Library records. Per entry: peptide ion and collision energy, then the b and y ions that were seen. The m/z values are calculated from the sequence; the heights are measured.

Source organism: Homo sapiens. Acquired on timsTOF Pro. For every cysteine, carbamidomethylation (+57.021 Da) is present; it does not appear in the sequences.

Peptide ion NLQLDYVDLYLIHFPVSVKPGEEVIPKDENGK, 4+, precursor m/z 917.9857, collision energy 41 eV
228.134 22 b2
318.177 11 y3
356.193 100 b3
447.220 35 y4
469.277 61 b4
500.277 6 y9++
562.247 41 y5
584.304 11 b5
690.342 5 y6
706.357 52 y13++
747.367 30 b6
770.404 32 y14++
787.394 95 y7
800.922 20 b13++
819.938 19 y15++
846.436 17 b7
863.455 34 y16++
874.456 14 b14++
900.479 35 y8
912.989 10 y17++
961.463 11 b8
961.515 60 y18++
999.547 20 y9
1035.049 12 y19++
1074.547 25 b9
1103.579 34 y20++
1128.589 13 y10
1129.615 21 b19++
1160.121 25 y21++
1216.663 27 y22++
1237.610 5 b10
1257.632 10 y11
1298.194 21 y23++
1335.694 5 b23++
1354.737 22 y24++
1411.706 27 y13
1412.250 18 y25++
1461.784 27 y26++
1463.778 7 b12
1600.829 33 y28++

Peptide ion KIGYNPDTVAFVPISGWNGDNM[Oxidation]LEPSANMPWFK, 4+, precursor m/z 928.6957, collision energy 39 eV
494.759 75 b9++
530.277 28 b10++
539.263 100 y9++
576.314 58 b5
577.313 60 y4
603.811 77 b11++
653.346 48 b12++
788.394 69 b7
822.397 65 y6
889.441 58 b8
980.466 73 y8
980.502 43 b18++
988.510 84 b9
1055.462 25 y18++
1059.547 64 b10
1077.519 30 y9
1123.547 76 b21++
1155.520 42 y20++
1206.615 14 b11
1305.684 13 b12

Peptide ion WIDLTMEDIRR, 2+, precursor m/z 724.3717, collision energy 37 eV
300.171 38 b2
415.198 100 b3
444.304 37 y3
528.282 14 b4
559.331 26 y4
629.329 7 b5
688.374 6 y5
760.370 14 b6
819.414 33 y6
920.462 12 y7
1004.439 34 b8
1033.546 6 y8
1148.573 15 y9
1261.657 15 y10
1273.625 27 b10

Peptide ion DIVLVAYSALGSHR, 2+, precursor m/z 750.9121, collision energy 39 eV
229.118 26 b2
312.178 8 y2
328.187 100 b3
399.210 17 y3
441.271 36 b4
456.231 12 y4
540.339 20 b5
569.315 23 y5
611.376 18 b6
640.353 24 y6
727.385 14 y7
774.440 8 b7
861.472 4 b8
890.448 67 y8
961.485 42 y9
1060.553 24 y10
1173.637 12 y11
1272.706 6 y12

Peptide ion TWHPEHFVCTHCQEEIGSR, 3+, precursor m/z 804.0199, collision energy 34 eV
288.134 27 b2
319.172 20 y3
394.677 11 b6++
425.193 100 b3
432.257 5 y4
468.212 5 b7++
489.719 19 y8++
558.249 23 y9++
561.299 21 y5
608.772 14 y10++
648.285 21 b10++
651.289 29 b5
688.788 39 y11++
690.342 9 y6
716.814 25 b11++
788.347 36 b6
811.856 26 y13++
818.400 9 y7
860.859 16 b13++
880.386 34 y14++
978.431 11 y8
993.433 50 y16++
1034.484 5 b8
1061.963 20 y17++
1295.563 15 b10

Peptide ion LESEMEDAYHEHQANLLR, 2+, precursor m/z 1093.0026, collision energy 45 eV
288.203 100 y2
401.287 22 y3
515.330 49 y4
586.367 54 y5
590.249 32 b5
714.426 10 y6
719.292 22 b6
834.319 64 b7
851.485 41 y7
980.527 21 y8
1068.419 10 b9
1117.586 11 y9
1280.649 21 y10
1334.521 12 b11
1351.687 11 y11

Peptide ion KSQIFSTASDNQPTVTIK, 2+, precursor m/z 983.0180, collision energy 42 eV
216.134 60 b2
260.197 30 y2
344.193 15 b3
361.245 100 y3
457.277 29 b4
460.313 39 y4
561.361 32 y5
604.345 38 b5
658.413 77 y6
691.377 64 b6
786.472 23 y7
792.425 25 b7
863.462 52 b8
900.515 30 y8
950.494 15 b9
1015.542 16 y9
1065.521 50 b10
1102.574 46 y10
1173.611 16 y11
1179.564 7 b11
1274.659 15 y12
1307.623 36 b12
1361.691 15 y13
1604.792 7 b15

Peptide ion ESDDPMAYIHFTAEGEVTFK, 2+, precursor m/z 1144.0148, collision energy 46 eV
294.181 46 y2
395.229 19 y3
494.297 74 y4
544.189 100 b5
675.229 98 b6
680.361 41 y6
746.266 65 b7
909.329 22 b8
1128.557 37 y10
1159.472 19 b10
1265.616 20 y11
1306.541 50 b11
1407.589 19 b12

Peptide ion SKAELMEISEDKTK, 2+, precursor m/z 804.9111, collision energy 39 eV
216.134 26 b2
248.160 76 y2
287.171 63 b3
376.255 51 y3
416.214 72 b4
491.282 44 y4
529.298 74 b5
620.325 41 y5
660.339 59 b6
707.357 100 y6
789.381 24 b7
820.441 45 y7
902.465 25 b8
949.484 30 y8
989.497 11 b9
1080.524 89 y9
1118.540 18 b10
1193.608 23 y10
1233.567 4 b11
1322.651 14 y11
1361.662 19 b12
1393.688 35 y12
1462.709 9 b13

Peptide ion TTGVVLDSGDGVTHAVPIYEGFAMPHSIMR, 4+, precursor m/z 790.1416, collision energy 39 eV
260.124 22 b3
306.159 6 y2
322.171 30 y5++
359.193 25 b4
370.697 21 y6++
419.243 10 y3
436.217 15 y7++
458.261 16 b5
471.736 24 y8++
506.276 13 y4
545.270 15 y9++
571.345 3 b6
573.781 14 y10++
638.302 37 y11++
643.334 16 y5
670.328 26 b14++
705.847 15 b15++
719.834 16 y12++
740.387 100 y6
755.381 7 b16++
773.404 3 b8
824.902 20 y14++
830.425 12 b9
860.449 14 b18++
871.428 6 y7
874.437 13 y15++
909.955 6 y16++
942.465 18 y8
945.452 11 b10
1002.474 12 b11
1029.008 6 y18++
1089.533 11 y9
1101.542 3 b12
1107.053 10 y20++
1146.555 16 y10
1193.078 3 y22++
1202.590 3 b13
1350.649 9 y25++
1438.661 6 y12